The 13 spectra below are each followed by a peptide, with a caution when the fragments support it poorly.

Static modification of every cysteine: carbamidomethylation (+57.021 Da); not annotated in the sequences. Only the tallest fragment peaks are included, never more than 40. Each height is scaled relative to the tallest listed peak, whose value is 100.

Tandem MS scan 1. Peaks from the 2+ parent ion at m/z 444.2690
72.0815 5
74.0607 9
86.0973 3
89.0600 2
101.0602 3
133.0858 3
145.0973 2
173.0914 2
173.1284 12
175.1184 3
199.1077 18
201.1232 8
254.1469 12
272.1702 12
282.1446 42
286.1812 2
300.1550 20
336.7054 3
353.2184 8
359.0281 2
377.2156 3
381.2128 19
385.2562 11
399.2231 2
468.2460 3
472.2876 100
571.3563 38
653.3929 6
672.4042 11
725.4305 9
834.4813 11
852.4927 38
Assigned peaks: 72.0815 = immonium V, 74.0607 = immonium T, 86.0973 = immonium L/I, 173.1284 = internal-TV-CO, 175.1184 = y1, 199.1077 = b2-NH3, 201.1232 = internal-TV, 272.1702 = y2, 286.1812 = y5^2, 300.1550 = b3-NH3, 336.7054 = y6^2, 385.2562 = y3, 399.2231 = b4-NH3, 472.2876 = y4, 571.3563 = y5, 672.4042 = y6
Matches:
1) SKTVSLPR [0.95]
Mods: none
Precursor error: -0.2 ppm
Precursor neutral mass: 886.523 Da
Order not fixed by the main ion series: S1-K2

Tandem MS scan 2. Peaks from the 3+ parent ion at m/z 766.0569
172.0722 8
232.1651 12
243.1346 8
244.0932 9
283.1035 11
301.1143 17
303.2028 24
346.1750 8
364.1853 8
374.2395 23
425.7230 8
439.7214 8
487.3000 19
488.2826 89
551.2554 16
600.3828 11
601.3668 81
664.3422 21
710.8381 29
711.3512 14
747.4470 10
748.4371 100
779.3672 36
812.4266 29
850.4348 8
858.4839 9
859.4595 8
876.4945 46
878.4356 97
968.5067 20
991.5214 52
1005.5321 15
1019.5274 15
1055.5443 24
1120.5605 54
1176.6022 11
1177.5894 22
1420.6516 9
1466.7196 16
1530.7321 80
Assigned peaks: none made
Matches: unassigned
Precursor neutral mass: 2295.149 Da

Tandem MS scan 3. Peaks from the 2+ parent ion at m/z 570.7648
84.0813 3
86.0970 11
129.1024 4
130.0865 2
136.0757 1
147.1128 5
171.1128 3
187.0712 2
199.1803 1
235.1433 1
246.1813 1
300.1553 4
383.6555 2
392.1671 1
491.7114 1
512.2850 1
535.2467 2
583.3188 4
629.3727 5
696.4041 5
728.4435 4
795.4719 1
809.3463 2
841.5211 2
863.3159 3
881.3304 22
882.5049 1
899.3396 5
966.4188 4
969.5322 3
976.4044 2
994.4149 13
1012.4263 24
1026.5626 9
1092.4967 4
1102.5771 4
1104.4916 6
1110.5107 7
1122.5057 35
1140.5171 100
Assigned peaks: none made
Matches: no peptide assigned
Precursor neutral mass: 1139.515 Da

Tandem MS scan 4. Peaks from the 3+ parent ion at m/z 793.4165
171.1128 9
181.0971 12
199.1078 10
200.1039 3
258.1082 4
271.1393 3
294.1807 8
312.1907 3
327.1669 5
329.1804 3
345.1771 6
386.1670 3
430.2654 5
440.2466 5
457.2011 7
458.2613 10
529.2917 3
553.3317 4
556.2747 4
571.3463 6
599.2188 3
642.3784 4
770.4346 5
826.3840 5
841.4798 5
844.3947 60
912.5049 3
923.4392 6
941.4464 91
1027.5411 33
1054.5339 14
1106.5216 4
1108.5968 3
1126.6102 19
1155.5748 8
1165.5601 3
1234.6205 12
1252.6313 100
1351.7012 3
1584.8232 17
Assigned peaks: none made
Matches: no peptide assigned
Precursor neutral mass: 2377.228 Da

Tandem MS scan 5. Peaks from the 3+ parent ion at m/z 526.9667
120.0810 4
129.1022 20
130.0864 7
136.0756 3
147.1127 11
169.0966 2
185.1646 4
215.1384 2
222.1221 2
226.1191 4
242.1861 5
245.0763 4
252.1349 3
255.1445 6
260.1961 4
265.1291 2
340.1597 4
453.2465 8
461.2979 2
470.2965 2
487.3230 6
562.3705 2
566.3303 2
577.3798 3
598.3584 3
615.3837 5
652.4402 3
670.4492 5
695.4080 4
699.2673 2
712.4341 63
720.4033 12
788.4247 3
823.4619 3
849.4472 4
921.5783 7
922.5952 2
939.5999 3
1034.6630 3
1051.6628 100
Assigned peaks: none made
Matches: none found
Precursor neutral mass: 1577.878 Da

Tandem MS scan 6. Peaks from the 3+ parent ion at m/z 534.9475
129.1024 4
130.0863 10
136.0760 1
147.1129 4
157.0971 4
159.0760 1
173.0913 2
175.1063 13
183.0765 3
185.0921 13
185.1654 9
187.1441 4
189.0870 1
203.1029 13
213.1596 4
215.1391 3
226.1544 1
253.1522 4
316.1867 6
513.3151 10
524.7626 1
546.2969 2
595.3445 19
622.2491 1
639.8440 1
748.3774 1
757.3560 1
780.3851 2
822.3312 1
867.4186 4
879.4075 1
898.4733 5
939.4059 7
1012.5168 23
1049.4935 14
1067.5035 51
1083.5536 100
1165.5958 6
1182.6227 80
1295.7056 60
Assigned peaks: none made
Matches: no reliable match
Precursor neutral mass: 1601.821 Da

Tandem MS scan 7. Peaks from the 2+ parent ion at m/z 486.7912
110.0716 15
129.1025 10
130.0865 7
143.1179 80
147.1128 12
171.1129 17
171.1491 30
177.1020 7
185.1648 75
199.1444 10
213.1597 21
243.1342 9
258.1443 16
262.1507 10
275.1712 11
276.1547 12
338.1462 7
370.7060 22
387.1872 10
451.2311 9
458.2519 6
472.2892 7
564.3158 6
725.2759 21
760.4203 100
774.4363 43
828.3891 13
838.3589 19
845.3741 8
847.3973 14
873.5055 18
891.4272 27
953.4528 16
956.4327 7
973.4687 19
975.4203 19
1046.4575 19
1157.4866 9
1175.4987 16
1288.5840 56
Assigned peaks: 129.1025 = y1-H2O, 130.0865 = y1-NH3, 147.1128 = y1, 185.1648 = a2, 213.1597 = b2, 258.1443 = y2-NH3, 275.1712 = y2, 387.1872 = internal-IGSE, 760.4203 = y7, 873.5055 = y8
Matches:
1) VIGSELVQK [0.40]
2) VVGSELIQK [0.40]
Precursor neutral mass: 971.568 Da

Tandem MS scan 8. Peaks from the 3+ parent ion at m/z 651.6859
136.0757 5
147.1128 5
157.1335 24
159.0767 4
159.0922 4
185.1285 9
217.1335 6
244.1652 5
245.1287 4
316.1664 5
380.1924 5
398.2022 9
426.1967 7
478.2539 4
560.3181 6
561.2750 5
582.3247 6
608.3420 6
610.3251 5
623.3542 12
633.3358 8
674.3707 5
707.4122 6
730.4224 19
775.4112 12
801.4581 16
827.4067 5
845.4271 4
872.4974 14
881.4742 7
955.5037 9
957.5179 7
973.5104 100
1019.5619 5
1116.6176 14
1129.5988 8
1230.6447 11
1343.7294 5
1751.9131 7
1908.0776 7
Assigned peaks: none made
Matches: unassigned
Precursor neutral mass: 1952.036 Da

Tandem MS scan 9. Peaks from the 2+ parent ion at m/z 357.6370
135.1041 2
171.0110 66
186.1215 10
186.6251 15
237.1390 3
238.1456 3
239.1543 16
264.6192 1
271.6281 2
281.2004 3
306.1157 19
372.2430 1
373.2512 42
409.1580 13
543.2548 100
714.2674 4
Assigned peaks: none made
Matches: no reliable match
Precursor neutral mass: 713.259 Da

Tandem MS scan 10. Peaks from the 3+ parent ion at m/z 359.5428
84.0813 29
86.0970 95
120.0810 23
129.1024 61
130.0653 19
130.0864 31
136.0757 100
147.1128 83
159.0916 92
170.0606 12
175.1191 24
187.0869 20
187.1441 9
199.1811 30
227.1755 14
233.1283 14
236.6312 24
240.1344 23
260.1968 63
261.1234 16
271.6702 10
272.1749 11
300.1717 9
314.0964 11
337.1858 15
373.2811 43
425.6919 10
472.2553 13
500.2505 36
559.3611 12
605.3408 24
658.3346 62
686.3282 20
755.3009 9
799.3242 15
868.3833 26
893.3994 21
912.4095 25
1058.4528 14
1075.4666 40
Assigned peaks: 84.0813 = immonium K-NH3, 86.0970 = immonium L/I, 129.1024 = y1-H2O, 130.0864 = y1-NH3, 136.0757 = immonium Y, 147.1128 = y1, 159.0916 = immonium W, 187.1441 = y3^2, 199.1811 = internal-II-CO, 227.1755 = internal-II, 233.1283 = internal-PY-CO, 240.1344 = b2-H2O, 260.1968 = y2, 261.1234 = internal-PY, 271.6702 = y4-NH3^2, 272.1749 = internal-WI-CO, 300.1717 = internal-WI, 337.1858 = b3-H2O, 373.2811 = y3, 500.2505 = b4-H2O, 559.3611 = y4, 686.3282 = b5-H2O
Matches:
1) EKPYWIIK [0.90]
Mods: none
Precursor error: -0.0 ppm
Precursor neutral mass: 1075.607 Da
Order not fixed by the main ion series: E1-Y4

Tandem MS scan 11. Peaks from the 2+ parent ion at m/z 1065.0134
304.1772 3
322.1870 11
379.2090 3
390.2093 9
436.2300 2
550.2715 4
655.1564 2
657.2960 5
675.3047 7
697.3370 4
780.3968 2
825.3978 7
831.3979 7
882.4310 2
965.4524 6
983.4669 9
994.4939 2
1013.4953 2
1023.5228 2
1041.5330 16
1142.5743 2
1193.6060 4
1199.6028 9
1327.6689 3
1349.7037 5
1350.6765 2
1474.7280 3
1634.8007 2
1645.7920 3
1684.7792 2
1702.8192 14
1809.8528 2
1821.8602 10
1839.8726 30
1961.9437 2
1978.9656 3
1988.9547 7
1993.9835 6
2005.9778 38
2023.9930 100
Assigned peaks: none made
Matches: none found
Precursor neutral mass: 2128.012 Da

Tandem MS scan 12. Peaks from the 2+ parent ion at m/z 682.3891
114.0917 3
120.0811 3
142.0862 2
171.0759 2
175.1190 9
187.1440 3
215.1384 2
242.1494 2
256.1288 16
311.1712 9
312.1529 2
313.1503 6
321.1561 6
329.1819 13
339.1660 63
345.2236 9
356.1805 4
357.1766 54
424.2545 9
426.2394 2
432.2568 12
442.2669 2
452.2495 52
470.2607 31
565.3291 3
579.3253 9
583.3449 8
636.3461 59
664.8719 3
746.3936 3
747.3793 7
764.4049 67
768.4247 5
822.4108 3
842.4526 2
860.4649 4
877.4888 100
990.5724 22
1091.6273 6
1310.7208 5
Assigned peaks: none made
Matches: no confident match
Precursor neutral mass: 1362.764 Da

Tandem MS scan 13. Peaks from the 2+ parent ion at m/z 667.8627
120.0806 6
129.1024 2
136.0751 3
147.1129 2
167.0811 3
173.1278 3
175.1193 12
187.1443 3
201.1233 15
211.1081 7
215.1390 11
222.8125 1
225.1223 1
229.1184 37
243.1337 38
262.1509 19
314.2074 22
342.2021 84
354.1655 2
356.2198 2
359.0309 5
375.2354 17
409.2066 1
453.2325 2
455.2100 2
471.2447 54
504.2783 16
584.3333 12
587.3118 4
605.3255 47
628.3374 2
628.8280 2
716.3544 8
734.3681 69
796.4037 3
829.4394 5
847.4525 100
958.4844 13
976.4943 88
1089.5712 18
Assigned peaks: none made
Matches: none found
Precursor neutral mass: 1333.711 Da

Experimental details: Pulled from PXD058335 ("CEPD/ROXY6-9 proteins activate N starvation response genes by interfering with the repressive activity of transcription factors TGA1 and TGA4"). Sample species: Arabidopsis thaliana. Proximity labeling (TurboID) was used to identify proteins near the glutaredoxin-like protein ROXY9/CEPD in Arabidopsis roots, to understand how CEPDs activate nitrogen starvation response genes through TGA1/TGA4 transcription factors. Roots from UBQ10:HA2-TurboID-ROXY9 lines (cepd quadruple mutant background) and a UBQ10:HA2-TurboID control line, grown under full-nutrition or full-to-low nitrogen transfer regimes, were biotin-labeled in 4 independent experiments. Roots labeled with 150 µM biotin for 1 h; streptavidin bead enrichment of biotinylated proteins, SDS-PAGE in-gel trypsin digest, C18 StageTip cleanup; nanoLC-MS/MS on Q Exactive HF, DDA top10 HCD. Enzyme: trypsin. Instrument of acquisition: Q Exactive HF. Where isotope peaks gave a fragment's charge, it was converted to its singly charged m/z.